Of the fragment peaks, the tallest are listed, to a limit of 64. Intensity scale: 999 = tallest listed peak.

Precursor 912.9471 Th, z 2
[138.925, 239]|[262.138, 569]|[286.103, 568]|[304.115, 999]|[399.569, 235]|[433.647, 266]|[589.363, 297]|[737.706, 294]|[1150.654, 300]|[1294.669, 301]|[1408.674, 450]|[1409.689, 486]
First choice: STDLNTDDNFITLIDK
Assignment confidence: 0.90
Modified residues: none | Calculated monoisotopic mass: 1823.8789 Da | Error: +0.4 ppm | Explained intensity: 73% | Backbone bonds with an ion: 5 of 15 | Residues whose order the peaks leave open: S1-D3, T6-I11, T12-I14, D15-K16
Identified fragments:
y2	262.14
b3-H2O	286.10
b3	304.12
y5	589.36
y11	1294.67
y12	1408.67
y12+i	1409.69

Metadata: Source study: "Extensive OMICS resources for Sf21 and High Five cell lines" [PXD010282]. The study covers Spodoptera frugiperda and Trichoplusia ni. The sample: strain: High Five; material: cells; extract: tryptic peptides, high pH reversed-phase prefractionated; method: MaxQuant Andromeda peak list, HCD FTMS. The digesting enzyme was trypsin. Note that fragments of known charge are reported as if singly charged.